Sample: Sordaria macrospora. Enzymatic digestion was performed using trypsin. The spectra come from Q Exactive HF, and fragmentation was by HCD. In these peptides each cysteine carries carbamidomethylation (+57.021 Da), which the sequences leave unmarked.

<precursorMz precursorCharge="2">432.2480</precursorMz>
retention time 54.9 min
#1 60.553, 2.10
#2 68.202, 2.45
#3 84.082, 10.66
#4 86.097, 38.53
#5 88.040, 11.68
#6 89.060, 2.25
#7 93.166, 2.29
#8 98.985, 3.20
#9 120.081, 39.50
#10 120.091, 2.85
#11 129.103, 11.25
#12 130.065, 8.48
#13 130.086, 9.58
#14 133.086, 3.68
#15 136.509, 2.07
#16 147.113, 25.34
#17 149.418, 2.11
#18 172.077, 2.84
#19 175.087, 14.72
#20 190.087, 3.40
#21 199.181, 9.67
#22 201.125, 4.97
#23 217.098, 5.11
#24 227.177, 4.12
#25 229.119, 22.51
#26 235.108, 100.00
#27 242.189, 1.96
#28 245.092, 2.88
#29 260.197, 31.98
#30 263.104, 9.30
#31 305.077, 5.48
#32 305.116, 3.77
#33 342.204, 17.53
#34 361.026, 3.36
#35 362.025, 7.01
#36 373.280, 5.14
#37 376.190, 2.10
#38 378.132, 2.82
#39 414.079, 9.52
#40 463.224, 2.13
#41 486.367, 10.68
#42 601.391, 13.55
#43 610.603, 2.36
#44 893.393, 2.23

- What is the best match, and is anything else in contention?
  1. DFDLIIK (very strong)

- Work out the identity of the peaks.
  84.082 is immonium K-NH3, 86.097 is immonium L/I, 88.040 is a1, 120.081 is immonium F, 129.103 is y1-H2O, 130.086 is y1-NH3, 147.113 is y1, 199.181 is int LI-CO, 201.125 is int DL-CO, 227.177 is int LI, 229.119 is int DL, 235.108 is a2, 242.189 is y2-H2O, 245.092 is b2-H2O, 260.197 is y2, 263.104 is b2, 342.204 is int DLI, 373.280 is y3, 376.190 is int FDL, 378.132 is b3, 486.367 is y4, 601.391 is y5

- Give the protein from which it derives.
  Uncharacterized protein (SMACR_08133, A0A8S8ZDZ7), residues 718 to 724.

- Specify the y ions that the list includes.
  y1, y2, y3, y4 and y5.

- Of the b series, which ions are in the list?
  b2 and b3.

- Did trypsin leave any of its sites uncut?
  None present.